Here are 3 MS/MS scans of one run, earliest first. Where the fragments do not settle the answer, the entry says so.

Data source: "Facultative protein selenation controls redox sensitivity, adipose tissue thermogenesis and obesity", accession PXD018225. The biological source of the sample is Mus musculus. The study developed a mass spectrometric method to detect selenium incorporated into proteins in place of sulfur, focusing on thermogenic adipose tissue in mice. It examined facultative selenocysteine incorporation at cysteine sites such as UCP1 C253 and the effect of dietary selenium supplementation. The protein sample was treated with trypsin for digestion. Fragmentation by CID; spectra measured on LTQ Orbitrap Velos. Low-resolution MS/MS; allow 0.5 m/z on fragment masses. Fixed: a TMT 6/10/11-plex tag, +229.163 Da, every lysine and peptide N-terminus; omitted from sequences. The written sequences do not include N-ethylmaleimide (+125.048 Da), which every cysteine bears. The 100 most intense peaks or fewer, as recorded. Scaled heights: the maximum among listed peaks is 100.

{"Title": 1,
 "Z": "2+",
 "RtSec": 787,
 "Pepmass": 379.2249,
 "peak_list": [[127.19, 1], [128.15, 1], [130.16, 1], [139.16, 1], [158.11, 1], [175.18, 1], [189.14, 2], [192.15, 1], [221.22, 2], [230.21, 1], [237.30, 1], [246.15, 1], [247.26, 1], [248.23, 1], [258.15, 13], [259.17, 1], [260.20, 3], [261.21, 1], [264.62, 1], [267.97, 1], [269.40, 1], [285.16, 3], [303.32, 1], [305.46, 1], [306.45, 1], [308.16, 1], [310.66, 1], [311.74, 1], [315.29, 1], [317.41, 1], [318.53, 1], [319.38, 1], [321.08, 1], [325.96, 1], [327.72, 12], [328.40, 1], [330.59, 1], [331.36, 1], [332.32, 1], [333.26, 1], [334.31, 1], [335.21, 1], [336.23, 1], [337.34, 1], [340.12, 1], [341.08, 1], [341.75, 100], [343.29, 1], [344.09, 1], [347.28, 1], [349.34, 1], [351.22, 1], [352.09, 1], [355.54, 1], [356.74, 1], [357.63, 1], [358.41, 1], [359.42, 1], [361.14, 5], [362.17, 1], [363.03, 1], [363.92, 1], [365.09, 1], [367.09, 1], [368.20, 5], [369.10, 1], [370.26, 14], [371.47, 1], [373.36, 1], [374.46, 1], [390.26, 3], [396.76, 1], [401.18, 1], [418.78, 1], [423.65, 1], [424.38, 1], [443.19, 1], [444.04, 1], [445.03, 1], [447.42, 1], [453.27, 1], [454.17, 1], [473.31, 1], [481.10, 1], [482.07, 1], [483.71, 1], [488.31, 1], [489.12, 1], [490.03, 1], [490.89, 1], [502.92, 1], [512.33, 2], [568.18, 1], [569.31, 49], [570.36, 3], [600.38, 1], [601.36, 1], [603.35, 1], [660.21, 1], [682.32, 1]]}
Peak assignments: no ion series assigned
Rank 1: no reliable match

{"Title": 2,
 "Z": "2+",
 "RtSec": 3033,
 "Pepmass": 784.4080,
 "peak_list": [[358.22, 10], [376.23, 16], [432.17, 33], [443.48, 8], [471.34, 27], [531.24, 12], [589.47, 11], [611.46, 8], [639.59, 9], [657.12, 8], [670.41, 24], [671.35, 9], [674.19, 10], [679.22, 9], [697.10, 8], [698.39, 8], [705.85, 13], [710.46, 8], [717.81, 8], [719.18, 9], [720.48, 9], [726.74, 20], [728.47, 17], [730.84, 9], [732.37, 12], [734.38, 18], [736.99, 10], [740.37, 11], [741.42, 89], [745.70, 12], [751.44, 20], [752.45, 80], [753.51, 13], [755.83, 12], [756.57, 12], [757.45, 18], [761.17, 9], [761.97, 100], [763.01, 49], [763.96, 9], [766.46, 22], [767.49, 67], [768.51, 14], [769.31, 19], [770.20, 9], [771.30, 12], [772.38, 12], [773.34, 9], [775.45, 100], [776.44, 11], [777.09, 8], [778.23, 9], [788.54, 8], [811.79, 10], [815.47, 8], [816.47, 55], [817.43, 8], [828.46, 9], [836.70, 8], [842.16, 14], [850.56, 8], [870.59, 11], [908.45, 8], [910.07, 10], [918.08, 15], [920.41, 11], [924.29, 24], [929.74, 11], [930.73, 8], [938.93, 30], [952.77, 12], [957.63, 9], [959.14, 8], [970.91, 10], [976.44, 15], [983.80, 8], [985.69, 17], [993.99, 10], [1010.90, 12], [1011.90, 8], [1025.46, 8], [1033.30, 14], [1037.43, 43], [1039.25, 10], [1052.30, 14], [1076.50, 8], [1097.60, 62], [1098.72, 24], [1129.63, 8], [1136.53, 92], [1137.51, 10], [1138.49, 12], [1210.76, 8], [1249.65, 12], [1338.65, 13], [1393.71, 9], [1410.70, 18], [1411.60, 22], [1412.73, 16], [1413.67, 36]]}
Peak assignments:
  775.45 p-H2O(2+)
  1136.53 y9
  1037.43 b6
  432.17 y4 or b2
  924.29 b5
  1249.65 b8
  531.24 y5
  1137.51 y9 iso1
  1393.71 b10
  761.17 b4
  908.45 y8
Rank 1: SDCTYIVLSGR
How sure: 0.70

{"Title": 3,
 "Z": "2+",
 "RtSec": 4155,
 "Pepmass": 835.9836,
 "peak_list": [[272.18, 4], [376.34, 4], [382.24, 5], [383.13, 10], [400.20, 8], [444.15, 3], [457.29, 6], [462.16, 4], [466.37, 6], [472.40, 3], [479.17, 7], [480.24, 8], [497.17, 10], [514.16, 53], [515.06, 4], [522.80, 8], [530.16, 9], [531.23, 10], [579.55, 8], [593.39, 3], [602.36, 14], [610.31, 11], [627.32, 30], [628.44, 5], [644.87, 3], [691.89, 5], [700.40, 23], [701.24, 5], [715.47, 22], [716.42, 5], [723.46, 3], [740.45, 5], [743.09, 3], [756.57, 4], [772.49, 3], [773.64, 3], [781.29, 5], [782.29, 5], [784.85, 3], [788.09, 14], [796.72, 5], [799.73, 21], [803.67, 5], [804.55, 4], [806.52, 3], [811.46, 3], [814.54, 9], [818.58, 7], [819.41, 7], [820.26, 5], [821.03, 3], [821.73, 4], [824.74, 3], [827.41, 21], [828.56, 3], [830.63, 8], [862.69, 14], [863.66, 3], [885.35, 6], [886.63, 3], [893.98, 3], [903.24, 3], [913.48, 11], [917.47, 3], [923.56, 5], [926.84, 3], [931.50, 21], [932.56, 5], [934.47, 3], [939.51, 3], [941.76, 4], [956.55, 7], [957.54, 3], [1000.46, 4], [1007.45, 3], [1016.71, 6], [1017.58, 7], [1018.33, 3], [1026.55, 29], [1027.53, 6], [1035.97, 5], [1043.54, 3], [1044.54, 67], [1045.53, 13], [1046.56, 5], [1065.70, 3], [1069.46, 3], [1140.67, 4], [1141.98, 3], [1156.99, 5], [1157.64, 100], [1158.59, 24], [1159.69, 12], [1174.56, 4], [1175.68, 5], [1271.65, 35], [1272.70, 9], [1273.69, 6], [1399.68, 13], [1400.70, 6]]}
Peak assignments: no ion series assigned
Rank 1: unidentified